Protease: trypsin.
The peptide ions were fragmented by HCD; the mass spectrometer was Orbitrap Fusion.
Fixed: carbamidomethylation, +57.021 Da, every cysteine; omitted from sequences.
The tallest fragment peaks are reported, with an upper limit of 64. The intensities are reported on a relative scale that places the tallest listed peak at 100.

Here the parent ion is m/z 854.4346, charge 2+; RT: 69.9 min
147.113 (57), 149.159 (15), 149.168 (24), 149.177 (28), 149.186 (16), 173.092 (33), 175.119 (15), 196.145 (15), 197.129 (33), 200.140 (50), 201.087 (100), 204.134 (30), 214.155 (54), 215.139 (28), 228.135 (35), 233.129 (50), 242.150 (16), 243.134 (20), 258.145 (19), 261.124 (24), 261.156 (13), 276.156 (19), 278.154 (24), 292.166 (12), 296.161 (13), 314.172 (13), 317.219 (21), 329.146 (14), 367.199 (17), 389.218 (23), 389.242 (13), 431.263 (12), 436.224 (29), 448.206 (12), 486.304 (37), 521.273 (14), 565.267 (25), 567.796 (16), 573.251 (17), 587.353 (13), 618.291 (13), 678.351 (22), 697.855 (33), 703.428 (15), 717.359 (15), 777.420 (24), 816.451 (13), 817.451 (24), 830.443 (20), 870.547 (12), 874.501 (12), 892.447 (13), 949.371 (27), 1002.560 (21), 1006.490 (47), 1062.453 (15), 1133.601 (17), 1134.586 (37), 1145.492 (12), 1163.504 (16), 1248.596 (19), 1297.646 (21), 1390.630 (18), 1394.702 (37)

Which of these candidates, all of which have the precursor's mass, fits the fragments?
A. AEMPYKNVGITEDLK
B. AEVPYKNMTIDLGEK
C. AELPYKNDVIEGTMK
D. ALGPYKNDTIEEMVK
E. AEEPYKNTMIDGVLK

AELPYKNDVIEGTMK, option C.

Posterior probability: 99%
Identified fragments: 147.11 (y(1)), 278.15 (y(2)), 436.22 (y(4)), 565.27 (y(5)), 678.35 (y(6)), 777.42 (y(7)), 892.45 (y(8)), 1006.49 (y(9)), 1134.59 (y(10)), 567.80 (y(10)++), 1297.65 (y(11)), 1394.70 (y(12)), 697.86 (y(12)++), 201.09 (b(2)), 314.17 (b(3)), 296.16 (b(3)-H2O), 173.09 (a(2)), 329.15 (internal NDV), 389.22 (internal PYK), 618.29 (internal PYKND), 717.36 (internal PYKNDV)
Likely interfering peptide: NISNFMGASSITPNKK (2+), giving 228.14 (b(2)), 486.30 (y(4)), 587.35 (y(5)), 874.50 (y(8)), 1002.56 (y(10)), 1133.60 (y(11))